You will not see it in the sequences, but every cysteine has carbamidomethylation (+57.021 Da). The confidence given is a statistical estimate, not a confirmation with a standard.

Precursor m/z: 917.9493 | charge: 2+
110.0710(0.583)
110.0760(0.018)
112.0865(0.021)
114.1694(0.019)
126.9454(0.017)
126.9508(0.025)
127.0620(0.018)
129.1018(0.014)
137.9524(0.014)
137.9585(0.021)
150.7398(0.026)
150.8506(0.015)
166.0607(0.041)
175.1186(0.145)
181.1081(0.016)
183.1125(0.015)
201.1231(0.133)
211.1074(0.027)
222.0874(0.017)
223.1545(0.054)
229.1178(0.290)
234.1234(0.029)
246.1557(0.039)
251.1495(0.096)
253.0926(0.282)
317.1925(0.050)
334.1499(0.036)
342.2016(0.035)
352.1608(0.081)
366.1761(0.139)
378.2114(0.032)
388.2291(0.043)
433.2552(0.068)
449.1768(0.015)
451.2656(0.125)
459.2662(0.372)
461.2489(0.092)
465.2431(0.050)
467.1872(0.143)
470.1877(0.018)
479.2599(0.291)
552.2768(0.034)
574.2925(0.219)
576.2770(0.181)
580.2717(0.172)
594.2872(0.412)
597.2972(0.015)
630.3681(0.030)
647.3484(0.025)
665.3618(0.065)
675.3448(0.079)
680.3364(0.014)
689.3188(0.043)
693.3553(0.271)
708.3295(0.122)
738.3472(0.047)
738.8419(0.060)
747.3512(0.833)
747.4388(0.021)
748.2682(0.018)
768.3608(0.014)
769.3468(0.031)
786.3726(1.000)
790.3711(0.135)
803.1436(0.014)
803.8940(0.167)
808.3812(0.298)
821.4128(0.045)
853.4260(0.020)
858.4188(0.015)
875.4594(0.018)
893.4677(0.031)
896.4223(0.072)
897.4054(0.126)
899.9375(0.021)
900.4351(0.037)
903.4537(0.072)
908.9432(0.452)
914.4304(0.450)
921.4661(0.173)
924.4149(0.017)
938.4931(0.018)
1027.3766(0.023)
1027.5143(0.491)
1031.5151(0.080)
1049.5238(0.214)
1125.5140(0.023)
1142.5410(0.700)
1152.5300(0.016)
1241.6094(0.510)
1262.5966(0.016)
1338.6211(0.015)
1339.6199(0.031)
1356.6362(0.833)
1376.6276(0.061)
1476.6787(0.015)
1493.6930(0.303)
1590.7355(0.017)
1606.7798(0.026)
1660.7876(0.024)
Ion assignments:
175.1186,y1 +R
246.1557,y2 +A
317.1925,y3 +A
388.2291,y4 +A
459.2662,y5 +A
574.2925,y6 +D
689.3188,y7 +D
786.3726,y8 +P
914.4304,y9 +Q
1027.5143,y10 +I
1142.5410,y11 +D
1241.6094,y12 +V
1356.6362,y13 +D
1493.6930,y14 +H
747.3512,y14²⁺
1606.7798,y15 +I
803.8940,y15²⁺
853.4260,y16²⁺ +V
229.1178,b2 +EV
342.2016,b3 +I
479.2599,b4 +H
594.2872,b5 +D
693.3553,b6 +V
808.3812,b7 +D
921.4661,b8 +I
1049.5238,b9 +Q
1376.6276,b12 +PDD
1660.7876,b16
768.3608,y8-H2O
769.3468,y8-NH3
896.4223,y9-H2O
897.4054,y9-NH3
1125.5140,y11-NH3
1338.6211,y13-H2O
1339.6199,y13-NH3
1476.6787,y14-NH3
738.3472,y14-H2O²⁺
738.8419,y14-NH3²⁺
211.1074,b2-H2O
461.2489,b4-H2O
576.2770,b5-H2O
675.3448,b6-H2O
790.3711,b7-H2O
903.4537,b8-H2O
1031.5151,b9-H2O
201.1231,a2
451.2656,a4
665.3618,a6
893.4677,a8
908.9432,prec-H2O²⁺
223.1545,internal IH-CO
251.1495,internal IH
253.0926,internal HD
352.1608,internal HDV
366.1761,internal IHD
465.2431,internal VIHD
467.1872,internal HDVD
470.1877,internal PDDAA
110.0710,immonium H
112.0865,immonium R-NH3
Candidate peptides:
1) EVIHDVDIQPDDAAAAR (almost certain, 99%)
PTMs: none
Formula: C77H123N23O29
Explained intensity: 91%
Bonds covered: 16 of 16
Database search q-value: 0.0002
Protein match: Late embryogenesis abundant protein ECP63-like domain-containing protein (LOC100786618, I1L957)
Position in protein: 91-107
Organism: Glycine max
Order taken from the database: none

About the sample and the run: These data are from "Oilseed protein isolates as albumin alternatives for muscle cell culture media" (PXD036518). Experimental condition: organism: Glycine max; material: soybean protein isolate; extract: alkaline extraction, acid precipitation, soluble at pH 7.2, ultrafiltration 3 kDa. Proteolysis was carried out with trypsin. Instrument: Orbitrap Exploris 480; fragmentation: HCD.